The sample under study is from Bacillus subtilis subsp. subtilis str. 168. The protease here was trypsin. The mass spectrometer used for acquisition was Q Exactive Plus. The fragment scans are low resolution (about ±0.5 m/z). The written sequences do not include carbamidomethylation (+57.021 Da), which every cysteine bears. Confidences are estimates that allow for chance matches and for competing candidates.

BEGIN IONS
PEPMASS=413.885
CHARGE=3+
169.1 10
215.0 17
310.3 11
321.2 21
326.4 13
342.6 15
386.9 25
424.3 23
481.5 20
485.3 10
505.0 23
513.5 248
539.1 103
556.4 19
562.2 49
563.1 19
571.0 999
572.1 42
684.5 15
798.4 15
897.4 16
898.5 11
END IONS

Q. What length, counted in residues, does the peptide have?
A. A total of 10 residues.

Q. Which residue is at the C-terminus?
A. Lysine, written K.

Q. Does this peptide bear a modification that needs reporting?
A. Reportable modification: yes; oxidation on M7.

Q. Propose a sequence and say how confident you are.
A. VDKVNIM(ox)NYK
Probability: 99%

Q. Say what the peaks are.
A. 571.0 = y9^2, 513.5 = y8^2, 556.4 = b5, 684.5 = y5

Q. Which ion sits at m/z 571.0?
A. The ion at m/z 571.0 is y9^2, corresponding to the last 9 residues (DKVNIMNYK), charge 2+.

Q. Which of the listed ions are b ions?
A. b5.